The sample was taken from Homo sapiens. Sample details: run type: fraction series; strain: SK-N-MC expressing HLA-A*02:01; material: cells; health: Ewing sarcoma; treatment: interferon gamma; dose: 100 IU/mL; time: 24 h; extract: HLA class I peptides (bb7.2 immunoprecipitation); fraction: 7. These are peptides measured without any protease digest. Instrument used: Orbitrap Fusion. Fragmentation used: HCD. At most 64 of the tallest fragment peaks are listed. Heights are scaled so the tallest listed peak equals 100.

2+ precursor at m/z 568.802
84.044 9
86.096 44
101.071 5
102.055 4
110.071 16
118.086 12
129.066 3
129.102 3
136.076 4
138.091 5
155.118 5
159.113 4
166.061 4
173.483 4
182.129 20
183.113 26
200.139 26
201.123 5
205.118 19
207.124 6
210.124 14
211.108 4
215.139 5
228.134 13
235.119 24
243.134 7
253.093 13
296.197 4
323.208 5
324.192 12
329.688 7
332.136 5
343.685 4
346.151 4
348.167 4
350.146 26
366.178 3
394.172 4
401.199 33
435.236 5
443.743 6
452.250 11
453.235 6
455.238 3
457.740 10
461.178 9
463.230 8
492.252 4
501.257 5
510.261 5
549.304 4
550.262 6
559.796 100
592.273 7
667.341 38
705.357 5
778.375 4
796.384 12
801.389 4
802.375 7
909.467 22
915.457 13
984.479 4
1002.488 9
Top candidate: QVIEPHDISV, probability 0.99
Modified residues: none
Backbone bonds with an ion: 5 of 9
Source protein: Protein virilizer homolog (VIRMA, Q69YN4)
Protein's organism: Homo sapiens
Precursor neutral mass: 1135.589 Da
Residues the ladder does not order: Q1-V2, P5-I8
Annotated peaks:
  84.044 immonium E-H2O
  86.096 immonium L/I
  101.071 a1
  102.055 immonium E
  110.071 immonium H
  118.086 y1
  183.113 IS-H2O internal
  200.139 a2
  201.123 IS internal
  205.118 y2
  207.124 PH-CO internal
  210.124 b2-H2O
  211.108 b2-NH3
  215.139 IE-CO internal
  228.134 b2
  235.119 PH internal
  243.134 IE internal
  253.093 HD internal
  323.208 b3-H2O
  324.192 b3-NH3
  343.685 b6-H2O²⁺
  350.146 PHD internal
  366.178 HDI internal
  401.199 b7-H2O²⁺
  452.250 b4-H2O
  453.235 b4-NH3
  455.238 y8²⁺
  457.740 b8-H2O²⁺
  463.230 PHDI internal
  501.257 b9-H2O²⁺
  510.261 b9²⁺
  549.304 b5-H2O
  550.262 PHDIS internal
  559.796 precursor-H2O²⁺
  667.341 y6
  778.375 y7-H2O
  796.384 y7
  801.389 b7-H2O
  802.375 b7-NH3
  909.467 y8
  915.457 b8-NH3
  1002.488 b9-NH3